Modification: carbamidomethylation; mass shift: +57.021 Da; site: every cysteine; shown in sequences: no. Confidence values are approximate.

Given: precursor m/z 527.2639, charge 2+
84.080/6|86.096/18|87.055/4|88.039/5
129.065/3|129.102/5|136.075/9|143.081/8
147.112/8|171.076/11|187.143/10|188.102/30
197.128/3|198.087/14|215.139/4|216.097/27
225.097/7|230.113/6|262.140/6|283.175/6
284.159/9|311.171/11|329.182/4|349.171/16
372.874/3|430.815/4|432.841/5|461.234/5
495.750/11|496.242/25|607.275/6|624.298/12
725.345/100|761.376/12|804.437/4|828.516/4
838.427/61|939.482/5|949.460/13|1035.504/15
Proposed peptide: NTITQFSDK (prob. 99%)
Modifications: none; Molecular formula: C45H72N12O17; Calculated monoisotopic mass: 1052.5138 Da; Precursor mass error: -0.6 ppm; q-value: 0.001; Neutral mass: 1052.513 Da
Marked peaks: 84.080 -> Imm-K-NH3, 86.096 -> Imm-L/I, 87.055 -> a1, 88.039 -> Imm-D, 129.102 -> y1-H2O, 147.112 -> y1, 187.143 -> internal-TI-CO, 188.102 -> a2, 197.128 -> internal-TI-H2O, 198.087 -> b2-H2O, 215.139 -> internal-TI, 216.097 -> b2, 230.113 -> internal-TQ, 262.140 -> y2, 311.171 -> b3-H2O, 329.182 -> b3, 349.171 -> y3, 461.234 -> y8-H2O++, 496.242 -> y4, 607.275 -> y5-NH3, 624.298 -> y5, 725.345 -> y6, 838.427 -> y7, 939.482 -> y8

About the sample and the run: Proteins were subjected to digestion with trypsin. The spectra were recorded on LTQ Orbitrap. Processing: isotope clusters collapsed and converted to charge 1; other peaks left as measured.